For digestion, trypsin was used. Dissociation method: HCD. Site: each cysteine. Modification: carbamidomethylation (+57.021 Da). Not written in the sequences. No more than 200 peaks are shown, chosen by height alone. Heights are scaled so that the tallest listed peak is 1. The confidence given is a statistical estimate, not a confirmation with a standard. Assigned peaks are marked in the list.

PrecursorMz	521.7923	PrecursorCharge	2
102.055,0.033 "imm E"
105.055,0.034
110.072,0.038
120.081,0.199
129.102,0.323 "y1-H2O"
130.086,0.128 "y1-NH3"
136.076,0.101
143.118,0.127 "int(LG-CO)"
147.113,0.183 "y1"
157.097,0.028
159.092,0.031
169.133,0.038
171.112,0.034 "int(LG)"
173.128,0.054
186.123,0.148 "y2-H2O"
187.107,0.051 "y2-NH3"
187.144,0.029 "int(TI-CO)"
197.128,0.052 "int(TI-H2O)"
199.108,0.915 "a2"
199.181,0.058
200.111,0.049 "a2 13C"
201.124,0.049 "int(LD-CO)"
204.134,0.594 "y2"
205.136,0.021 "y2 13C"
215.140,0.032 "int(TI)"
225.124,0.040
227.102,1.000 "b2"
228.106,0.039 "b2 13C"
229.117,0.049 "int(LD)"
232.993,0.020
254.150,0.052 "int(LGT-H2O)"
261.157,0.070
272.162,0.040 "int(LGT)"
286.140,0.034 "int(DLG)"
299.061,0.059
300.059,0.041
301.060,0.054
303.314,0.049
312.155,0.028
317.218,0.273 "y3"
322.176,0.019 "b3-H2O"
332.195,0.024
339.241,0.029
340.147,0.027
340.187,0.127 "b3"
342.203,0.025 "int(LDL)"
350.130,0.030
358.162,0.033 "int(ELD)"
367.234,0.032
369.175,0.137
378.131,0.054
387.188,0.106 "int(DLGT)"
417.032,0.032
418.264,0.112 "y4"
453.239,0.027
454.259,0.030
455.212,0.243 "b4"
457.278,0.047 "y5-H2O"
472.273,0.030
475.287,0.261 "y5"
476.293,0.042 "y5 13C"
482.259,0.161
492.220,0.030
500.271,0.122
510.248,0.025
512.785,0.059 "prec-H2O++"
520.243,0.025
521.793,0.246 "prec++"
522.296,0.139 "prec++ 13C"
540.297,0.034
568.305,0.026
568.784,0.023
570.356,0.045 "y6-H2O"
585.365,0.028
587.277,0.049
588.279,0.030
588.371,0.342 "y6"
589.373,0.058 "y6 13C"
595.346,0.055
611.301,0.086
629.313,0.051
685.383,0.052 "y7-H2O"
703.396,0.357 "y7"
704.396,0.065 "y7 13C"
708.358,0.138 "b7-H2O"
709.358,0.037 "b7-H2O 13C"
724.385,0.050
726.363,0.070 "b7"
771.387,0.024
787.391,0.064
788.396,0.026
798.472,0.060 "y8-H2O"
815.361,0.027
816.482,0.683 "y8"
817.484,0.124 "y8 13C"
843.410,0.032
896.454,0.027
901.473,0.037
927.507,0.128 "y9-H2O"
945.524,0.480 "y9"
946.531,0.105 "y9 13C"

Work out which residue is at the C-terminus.
That is lysine (K).

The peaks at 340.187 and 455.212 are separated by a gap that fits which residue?
Gap of 115.025 observed, consistent with residue mass 115.027 for aspartate (D).

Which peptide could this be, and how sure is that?
PELDLGTIGK
Confidence in the match: very strong
Also possible: n/a